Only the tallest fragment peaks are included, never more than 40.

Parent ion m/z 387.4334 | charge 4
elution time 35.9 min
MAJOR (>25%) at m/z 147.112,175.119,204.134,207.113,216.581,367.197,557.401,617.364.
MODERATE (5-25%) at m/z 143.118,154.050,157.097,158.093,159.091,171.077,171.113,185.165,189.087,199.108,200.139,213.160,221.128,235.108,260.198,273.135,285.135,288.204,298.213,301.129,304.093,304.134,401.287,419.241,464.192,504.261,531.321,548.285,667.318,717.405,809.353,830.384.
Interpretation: AYPTFHYYHYGK - 0.99
PTMs: none | Mass error: +0.3 ppm | Matched intensity: 32% | Order taken from the database: A1-Y2, P3-H6
Annotated peaks: 147.112 -> y1, 204.134 -> y2, 207.113 -> a2, 235.108 -> b2, 367.197 -> y3, 464.192 -> internal HYY, 504.261 -> y4, 667.318 -> y5, 830.384 -> y6

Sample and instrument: In terms of species, the sample is from Bos taurus. Sample details: material: anterior pituitary; time: 21 weeks of age. Protein cleavage by trypsin. Fragmentation was carried out by HCD, with Q Exactive HF as the instrument.